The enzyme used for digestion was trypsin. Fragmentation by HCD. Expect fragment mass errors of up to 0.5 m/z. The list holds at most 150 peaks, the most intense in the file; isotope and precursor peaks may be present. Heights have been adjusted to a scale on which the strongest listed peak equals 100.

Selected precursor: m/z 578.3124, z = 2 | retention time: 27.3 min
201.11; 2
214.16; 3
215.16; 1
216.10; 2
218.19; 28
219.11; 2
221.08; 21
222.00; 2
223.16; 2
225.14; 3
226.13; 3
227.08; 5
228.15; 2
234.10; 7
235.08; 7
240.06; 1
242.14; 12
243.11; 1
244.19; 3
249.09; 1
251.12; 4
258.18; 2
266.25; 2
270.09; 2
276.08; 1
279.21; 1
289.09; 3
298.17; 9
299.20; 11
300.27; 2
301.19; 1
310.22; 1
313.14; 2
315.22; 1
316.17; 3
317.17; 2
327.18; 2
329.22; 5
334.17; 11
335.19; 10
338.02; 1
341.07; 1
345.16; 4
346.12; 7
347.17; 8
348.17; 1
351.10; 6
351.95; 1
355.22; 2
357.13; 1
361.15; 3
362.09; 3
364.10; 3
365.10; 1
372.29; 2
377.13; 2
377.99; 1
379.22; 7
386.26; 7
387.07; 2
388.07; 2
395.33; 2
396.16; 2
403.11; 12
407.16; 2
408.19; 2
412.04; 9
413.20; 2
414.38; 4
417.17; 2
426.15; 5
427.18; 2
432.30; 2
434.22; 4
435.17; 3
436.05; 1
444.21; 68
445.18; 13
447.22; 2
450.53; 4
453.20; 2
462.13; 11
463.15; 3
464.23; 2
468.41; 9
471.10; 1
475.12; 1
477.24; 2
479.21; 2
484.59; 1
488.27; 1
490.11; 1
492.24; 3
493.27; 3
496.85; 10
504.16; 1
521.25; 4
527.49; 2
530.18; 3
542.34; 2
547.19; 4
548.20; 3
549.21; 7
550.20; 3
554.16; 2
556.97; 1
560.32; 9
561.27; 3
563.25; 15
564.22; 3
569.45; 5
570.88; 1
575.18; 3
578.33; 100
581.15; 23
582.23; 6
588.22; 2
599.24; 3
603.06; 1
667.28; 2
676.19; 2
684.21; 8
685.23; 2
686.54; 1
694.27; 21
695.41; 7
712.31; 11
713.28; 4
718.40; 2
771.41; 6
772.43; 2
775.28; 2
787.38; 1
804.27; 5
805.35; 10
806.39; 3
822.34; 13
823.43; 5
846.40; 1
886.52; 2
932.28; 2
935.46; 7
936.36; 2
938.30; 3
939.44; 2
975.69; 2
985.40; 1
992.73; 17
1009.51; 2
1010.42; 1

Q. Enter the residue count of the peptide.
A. Residue count: 10.

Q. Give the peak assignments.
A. 444.21 = y4 | 218.19 = y2 | 581.15 = y5 | 221.08 = b2 | 694.27 = y6 | 563.25 = y5-H2O | 822.34 = y7 | 712.31 = b6 | 334.17 = b3 | 462.13 = b4 | 805.35 = y7-NH3 | 468.41 = y8++ | 412.04 = y7++ | 347.17 = y3 | 935.46 = y8 | 582.23 = y5 M+1 | 823.43 = y7 M+1 | 434.22 = a4 | 713.28 = b6 M+1 | 316.17 = b3-H2O | 463.15 = b4 M+1 | 806.39 = y7-NH3 M+1 | 936.36 = y8 M+1 | 1009.51 = b9 | 1010.42 = b9 M+1

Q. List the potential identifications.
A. YGLQIHPEAK (confidence 99%)